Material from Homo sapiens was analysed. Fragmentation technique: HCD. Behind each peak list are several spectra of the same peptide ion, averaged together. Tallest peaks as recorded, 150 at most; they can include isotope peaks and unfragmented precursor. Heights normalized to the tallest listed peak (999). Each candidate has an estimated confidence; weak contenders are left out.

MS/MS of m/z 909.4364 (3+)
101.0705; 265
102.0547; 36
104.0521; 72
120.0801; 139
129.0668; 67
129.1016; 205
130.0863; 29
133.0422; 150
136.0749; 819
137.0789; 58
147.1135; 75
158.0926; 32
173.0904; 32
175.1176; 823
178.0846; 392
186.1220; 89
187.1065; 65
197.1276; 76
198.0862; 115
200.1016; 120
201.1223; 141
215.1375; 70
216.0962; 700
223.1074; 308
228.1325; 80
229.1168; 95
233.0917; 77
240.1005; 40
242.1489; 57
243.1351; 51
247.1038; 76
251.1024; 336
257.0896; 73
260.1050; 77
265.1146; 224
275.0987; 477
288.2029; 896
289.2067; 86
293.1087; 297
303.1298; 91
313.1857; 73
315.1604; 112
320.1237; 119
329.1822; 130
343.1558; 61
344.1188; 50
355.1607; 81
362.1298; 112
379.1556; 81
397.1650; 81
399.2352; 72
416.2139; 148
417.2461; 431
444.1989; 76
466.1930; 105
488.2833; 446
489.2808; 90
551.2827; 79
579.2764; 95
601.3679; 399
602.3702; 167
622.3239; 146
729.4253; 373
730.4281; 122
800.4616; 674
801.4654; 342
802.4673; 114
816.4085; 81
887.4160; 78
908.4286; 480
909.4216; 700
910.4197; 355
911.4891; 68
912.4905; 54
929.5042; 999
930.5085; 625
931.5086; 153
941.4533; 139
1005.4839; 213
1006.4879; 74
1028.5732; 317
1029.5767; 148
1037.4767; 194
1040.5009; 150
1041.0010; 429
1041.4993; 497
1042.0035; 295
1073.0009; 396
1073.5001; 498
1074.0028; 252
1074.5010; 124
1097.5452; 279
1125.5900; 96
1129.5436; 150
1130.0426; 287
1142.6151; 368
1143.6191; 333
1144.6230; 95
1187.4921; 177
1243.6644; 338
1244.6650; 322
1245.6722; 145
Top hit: [+42.0106]-YSSQLAQMQC[+57.0215]MITNVEAQLAEIR
Confidence in the match: 99%
Mods: acetylation on the N-terminus and carbamidomethylation on C10; Monoisotopic mass: 2725.2874 Da; Explained intensity: 59%; Order taken from the database: Y1-I12
Peak labels: imm Q (101.07), imm E (102.05), imm M (104.05), imm C(cam) (133.04), imm Y (136.07), imm Y M+1 (137.08), y1-17 (158.09), y1 (175.12), a1 (178.08), internal IT-18 (197.13), internal SQ-18 (198.09), internal AQ (200.10), internal VE-28 (201.12), internal IT (215.14), internal SQ (216.10), internal VE (229.12), internal QL (242.15), internal EI (243.14), internal QM (260.11), a2 (265.11), y2 (288.20), y2 M+1 (289.21), internal SSQ (303.13), internal QLA (313.19), internal TNV (315.16), internal SQL (329.18), internal NVE (343.16), y3-18 (399.24), internal SSQL (416.21), y3 (417.25), y4 (488.28), y4 M+1 (489.28), y5 (601.37), y5 M+1 (602.37), y6 (729.43), y6 M+1 (730.43), y7 (800.46), y7 M+1 (801.47), y7 M+2 (802.47), y8-18 (911.49), y8-18 M+1 (912.49), y8 (929.50), y8 M+1 (930.51), y8 M+2 (931.51), y9 (1028.57), y9 M+1 (1029.58), y10-17 (1125.59), y10 (1142.62), y10 M+1 (1143.62), y10 M+2 (1144.62), y11 (1243.66), y11 M+1 (1244.67), y11 M+2 (1245.67)